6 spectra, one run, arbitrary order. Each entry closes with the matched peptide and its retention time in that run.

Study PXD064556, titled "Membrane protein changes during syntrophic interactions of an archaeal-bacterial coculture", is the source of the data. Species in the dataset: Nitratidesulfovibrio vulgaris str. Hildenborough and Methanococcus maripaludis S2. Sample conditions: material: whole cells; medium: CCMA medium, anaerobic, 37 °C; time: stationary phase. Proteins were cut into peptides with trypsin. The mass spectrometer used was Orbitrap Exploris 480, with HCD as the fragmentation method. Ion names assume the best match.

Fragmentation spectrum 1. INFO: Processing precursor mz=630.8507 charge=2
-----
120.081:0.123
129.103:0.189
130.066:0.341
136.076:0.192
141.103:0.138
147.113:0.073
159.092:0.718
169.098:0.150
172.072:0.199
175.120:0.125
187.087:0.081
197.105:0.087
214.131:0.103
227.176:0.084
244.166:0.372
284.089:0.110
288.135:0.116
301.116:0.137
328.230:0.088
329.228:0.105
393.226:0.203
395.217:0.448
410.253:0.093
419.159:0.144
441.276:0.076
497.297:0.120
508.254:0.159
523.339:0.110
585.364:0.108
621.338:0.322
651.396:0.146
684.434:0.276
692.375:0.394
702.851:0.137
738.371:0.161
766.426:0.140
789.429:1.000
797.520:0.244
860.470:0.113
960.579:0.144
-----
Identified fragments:
| m/z | ion |
|---|---|
| 147.11 | y1+ +K |
| 244.17 | y2+ +P |
| 585.36 | y5+ +DLL |
| 684.43 | y6+ +V |
| 797.52 | y7+ +L |
| 960.58 | y8+ +Y |
| 172.07 | b2+ +GN |
| 301.12 | b3+ +E |
| 129.10 | y1-H2O+ |
| 284.09 | b3-NH3+ |
| 441.28 | int LVDL |
| 136.08 | Y immonium |
Leading candidate: GNEYLVDLLPK - 99%
Probably mixed in: GRPVLQDKTMYDAWAPALDAFR (4+, m/z 631.08): y1+ 175.12, b2+ 214.13, y3+ 393.23, b4+ 410.25, y4+ 508.25, b5+ 523.34, y5+ 621.34, b6+ 651.40, y6+ 692.38, b7+ 766.43, y7+ 789.43, y8+ 860.47
Elution time: 37.5 minutes

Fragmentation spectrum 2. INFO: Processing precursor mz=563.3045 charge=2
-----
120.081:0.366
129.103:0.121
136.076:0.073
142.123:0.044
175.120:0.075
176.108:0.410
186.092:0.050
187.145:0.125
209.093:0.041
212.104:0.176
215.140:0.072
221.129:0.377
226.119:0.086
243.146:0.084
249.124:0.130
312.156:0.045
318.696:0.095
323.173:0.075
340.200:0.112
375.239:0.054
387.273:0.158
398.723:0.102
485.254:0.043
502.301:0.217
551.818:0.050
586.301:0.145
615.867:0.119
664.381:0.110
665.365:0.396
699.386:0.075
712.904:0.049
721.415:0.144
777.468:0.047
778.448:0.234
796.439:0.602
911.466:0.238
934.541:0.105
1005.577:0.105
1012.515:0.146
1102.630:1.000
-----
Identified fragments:
| m/z | ion |
|---|---|
| 175.12 | y1+ +R |
| 485.25 | y3+ +FY |
| 586.30 | y4+ +T |
| 699.39 | y5+ +L |
| 796.44 | y6+ +P |
| 398.72 | y6++ |
| 911.47 | y7+ +D |
| 1012.52 | y8+ +T |
| 215.14 | b2+ +IT |
| 312.16 | b3-H2O+ |
| 187.15 | a2+ |
| 120.08 | F immonium |
| 136.08 | Y immonium |
Leading candidate: ITDPLTFYR - 99%
Probably mixed in: FTPNKPAGVLYDVLR (3+, m/z 563.99): b2+ 249.12, y3+ 387.27, y4+ 502.30, y5+ 665.37, y6+ 778.45, y8+ 934.54, y9+ 1005.58, y10+ 1102.63
Elution time: 31.6 minutes

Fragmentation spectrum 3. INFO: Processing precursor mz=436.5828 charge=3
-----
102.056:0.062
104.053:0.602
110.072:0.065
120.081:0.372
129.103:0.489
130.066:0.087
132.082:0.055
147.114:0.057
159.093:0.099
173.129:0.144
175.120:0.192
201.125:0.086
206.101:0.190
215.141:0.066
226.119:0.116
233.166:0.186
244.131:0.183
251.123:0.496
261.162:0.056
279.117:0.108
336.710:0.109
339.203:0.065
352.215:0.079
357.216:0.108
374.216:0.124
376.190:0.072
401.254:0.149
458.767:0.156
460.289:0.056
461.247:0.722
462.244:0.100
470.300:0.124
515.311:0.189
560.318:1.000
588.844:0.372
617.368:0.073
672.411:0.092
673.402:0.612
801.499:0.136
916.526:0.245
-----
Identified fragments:
| m/z | ion |
|---|---|
| 175.12 | y1+ +R |
| 374.22 | y3+ +AQ |
| 461.25 | y4+ +S |
| 560.32 | y5+ +V |
| 673.40 | y6+ +I |
| 801.50 | y7+ +K |
| 401.25 | y7++ |
| 916.53 | y8+ +D |
| 458.77 | y8++ |
| 515.31 | y9++ +L |
| 588.84 | y10++ +F |
| 279.12 | b2+ +MF |
| 251.12 | a2+ |
| 233.17 | int FL-CO |
| 244.13 | int DK |
| 261.16 | int FL |
| 357.22 | int LDK |
| 376.19 | int FLD |
| 470.30 | int LDKI |
| 104.05 | M immonium |
| 120.08 | F immonium |
Leading candidate: MFLDKIVSAQR - 90%
Elution time: 27.9 minutes

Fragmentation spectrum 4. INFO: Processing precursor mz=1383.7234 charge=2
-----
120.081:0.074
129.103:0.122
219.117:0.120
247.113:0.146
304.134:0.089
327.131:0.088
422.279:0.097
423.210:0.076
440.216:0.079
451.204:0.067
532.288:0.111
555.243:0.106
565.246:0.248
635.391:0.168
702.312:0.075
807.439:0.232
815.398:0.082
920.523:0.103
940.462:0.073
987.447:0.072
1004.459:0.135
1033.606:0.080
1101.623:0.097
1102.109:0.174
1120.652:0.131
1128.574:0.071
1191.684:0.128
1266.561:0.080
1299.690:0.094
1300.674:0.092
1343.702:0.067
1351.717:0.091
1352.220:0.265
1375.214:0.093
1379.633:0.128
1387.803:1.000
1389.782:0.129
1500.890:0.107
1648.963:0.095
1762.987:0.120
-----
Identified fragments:
| m/z | ion |
|---|---|
| 422.28 | y3+ +FKK |
| 635.39 | y5+ +NV |
| 807.44 | y7+ +GD |
| 920.52 | y8+ +L |
| 1033.61 | y9+ +L |
| 1120.65 | y10+ +S |
| 1191.68 | y11+ +A |
| 1387.80 | y13+ +PV |
| 1500.89 | y14+ +I |
| 1762.99 | y16+ +DF |
| 247.11 | b2+ +M(+15.99)V |
| 304.13 | b3+ +G |
| 451.20 | b4+ +F |
| 565.25 | b5+ +N |
| 1004.46 | b9+ |
| 1266.56 | b11+ +DF |
| 1379.63 | b12+ +I |
| 129.10 | y1-H2O+ |
| 940.46 | b9-CH4SO+ |
| 219.12 | a2+ |
| 423.21 | a4+ |
| 1351.72 | prec-CH4SO++ |
| 1375.21 | prec-NH3++ |
| 327.13 | int NPD |
| 440.22 | int PDNI |
| 555.24 | int PDNID |
| 702.31 | int PDNIDF |
| 120.08 | F immonium |
| 1352.22 | prec-CH4SO++ 13C |
Leading candidate: M(+15.99)VGFNPDNIDFIPVASLLGDNVFKK - 99%
Elution time: 50.6 minutes

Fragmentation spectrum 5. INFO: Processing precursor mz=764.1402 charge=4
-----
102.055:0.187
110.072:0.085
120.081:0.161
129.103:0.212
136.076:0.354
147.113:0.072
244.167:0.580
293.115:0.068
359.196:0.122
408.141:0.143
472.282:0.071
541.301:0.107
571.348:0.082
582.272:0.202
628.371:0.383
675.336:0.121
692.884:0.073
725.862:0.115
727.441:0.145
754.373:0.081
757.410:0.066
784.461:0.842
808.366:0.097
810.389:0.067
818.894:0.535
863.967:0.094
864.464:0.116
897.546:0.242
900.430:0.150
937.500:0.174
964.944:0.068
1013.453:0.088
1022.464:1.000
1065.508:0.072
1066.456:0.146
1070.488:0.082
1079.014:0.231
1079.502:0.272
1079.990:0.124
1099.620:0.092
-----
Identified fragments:
| m/z | ion |
|---|---|
| 147.11 | y1+ +K |
| 244.17 | y2+ +P |
| 359.20 | y3+ +D |
| 472.28 | y4+ +I |
| 571.35 | y5+ +V |
| 628.37 | y6+ +G |
| 727.44 | y7+ +V |
| 784.46 | y8+ +G |
| 897.55 | y9+ +I |
| 675.34 | b13++ |
| 725.86 | b14++ +T |
| 754.37 | b15++ +G |
| 818.89 | b16++ +E |
| 900.43 | b17++ +Y |
| 964.94 | b18++ +E |
| 1022.46 | b19++ +D |
| 1079.01 | b20++ +L |
| 129.10 | y1-H2O+ |
| 810.39 | b16-NH3++ |
| 1013.45 | b19-H2O++ |
| 1070.49 | b20-NH3++ |
| 293.12 | int EY |
| 408.14 | int YED |
| 102.06 | E immonium |
| 120.08 | F immonium |
| 136.08 | Y immonium |
Leading candidate: VREGKDGFGFNAATGEYEDLIGVGVIDPK - 99%
Elution time: 36.0 minutes

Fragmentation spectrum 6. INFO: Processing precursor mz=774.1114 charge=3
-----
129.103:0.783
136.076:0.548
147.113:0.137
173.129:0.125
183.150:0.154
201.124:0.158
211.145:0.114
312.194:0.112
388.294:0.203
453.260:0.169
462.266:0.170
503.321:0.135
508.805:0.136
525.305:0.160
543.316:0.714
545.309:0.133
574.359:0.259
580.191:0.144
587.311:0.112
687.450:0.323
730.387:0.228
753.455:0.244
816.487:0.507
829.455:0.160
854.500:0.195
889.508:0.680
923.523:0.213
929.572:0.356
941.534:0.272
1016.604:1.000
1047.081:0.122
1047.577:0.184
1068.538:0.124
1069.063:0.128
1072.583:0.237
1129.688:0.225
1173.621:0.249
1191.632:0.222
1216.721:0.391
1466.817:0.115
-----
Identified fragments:
| m/z | ion |
|---|---|
| 147.11 | y1+ +K |
| 388.29 | y3+ +KL |
| 503.32 | y4+ +D |
| 574.36 | y5+ +A |
| 687.45 | y6+ +I |
| 816.49 | y7+ +E |
| 929.57 | y8+ +L |
| 1016.60 | y9+ +S |
| 508.81 | y9++ |
| 1129.69 | y10+ +I |
| 1216.72 | y11+ +S |
| 1466.82 | y13+ +SY |
| 889.51 | y16++ +PLT |
| 1047.08 | y19++ +ESV |
| 543.32 | b5+ |
| 753.46 | b7+ +PL |
| 854.50 | b8+ +T |
| 941.53 | b9+ +S |
| 1191.63 | b11+ +YS |
| 129.10 | y1-H2O+ |
| 211.15 | b2-NH3+ |
| 525.31 | b5-H2O+ |
| 923.52 | b9-H2O+ |
| 462.27 | b9-H2O++ |
| 1173.62 | b11-H2O+ |
| 587.31 | b11-H2O++ |
| 173.13 | int SI-CO |
| 201.12 | int SI |
| 312.19 | int PLT |
| 136.08 | Y immonium |
| 1047.58 | y19++ 13C |
Leading candidate: KVESVPLTSYSISLEIADKLK - 99%
Probably mixed in: SVLADDRPDVVIDVVNAGALER (3+, m/z 775.09): y5+ 545.31, y7+ 730.39, y8+ 829.46, b10+ 1068.54
Elution time: 35.6 minutes